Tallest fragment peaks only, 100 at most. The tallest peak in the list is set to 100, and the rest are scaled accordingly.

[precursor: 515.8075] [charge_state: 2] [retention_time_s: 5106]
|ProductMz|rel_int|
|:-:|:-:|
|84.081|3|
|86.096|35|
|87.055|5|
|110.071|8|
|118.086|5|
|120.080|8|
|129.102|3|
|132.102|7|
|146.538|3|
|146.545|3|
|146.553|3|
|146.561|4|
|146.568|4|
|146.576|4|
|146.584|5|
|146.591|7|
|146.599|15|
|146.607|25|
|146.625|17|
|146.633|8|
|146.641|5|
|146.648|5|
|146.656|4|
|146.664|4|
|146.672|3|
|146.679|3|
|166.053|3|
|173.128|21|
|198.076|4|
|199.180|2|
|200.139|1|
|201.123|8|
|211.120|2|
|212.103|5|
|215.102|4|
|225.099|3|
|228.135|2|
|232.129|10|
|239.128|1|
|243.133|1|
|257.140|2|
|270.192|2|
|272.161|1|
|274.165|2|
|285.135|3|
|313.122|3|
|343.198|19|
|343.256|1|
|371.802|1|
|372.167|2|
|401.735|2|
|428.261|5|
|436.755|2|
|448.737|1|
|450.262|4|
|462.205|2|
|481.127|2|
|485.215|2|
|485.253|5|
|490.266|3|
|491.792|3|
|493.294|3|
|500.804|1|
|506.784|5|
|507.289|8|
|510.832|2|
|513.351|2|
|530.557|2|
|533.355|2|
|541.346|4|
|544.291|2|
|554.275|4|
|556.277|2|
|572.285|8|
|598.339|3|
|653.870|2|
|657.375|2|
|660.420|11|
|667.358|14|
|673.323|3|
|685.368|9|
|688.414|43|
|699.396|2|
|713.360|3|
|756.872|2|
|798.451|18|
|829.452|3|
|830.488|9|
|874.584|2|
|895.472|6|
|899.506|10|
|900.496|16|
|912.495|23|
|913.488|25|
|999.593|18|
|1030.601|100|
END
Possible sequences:
1. SLARLFPNL [very high]
Mods: none; Cleavages seen: 6 of 8; Protein: Tubulin-specific chaperone cofactor E-like protein (TBCEL, Q5QJ74); Neutral mass: 1029.600 Da
What each peak is:
  1030.601 parent
  688.414 b6
  86.096 immonium L/I
  173.128 a2
  343.198 y3
  660.420 a6
  899.506 b8
  830.488 y7
  507.289 parent-NH3(2+)
  120.080 immonium F
  201.123 b2
  132.102 y1
  428.261 b4
  87.055 immonium N
  450.262 b8(2+)
  541.346 b5
  490.266 y4
  513.351 a5
  228.135 y2-H2O
  272.161 b3
Probably co-isolated: SLFHSILNV/2 at m/z 515.29, with y1 118.086, y2 232.129, b4 485.253, b5 572.285, b6 685.368, b7 798.451, y7 829.452, b8 912.495

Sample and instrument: The sample was prepared from Homo sapiens. Which protease was used? None; the peptides were measured undigested. Mass spectrometer used: Orbitrap Fusion.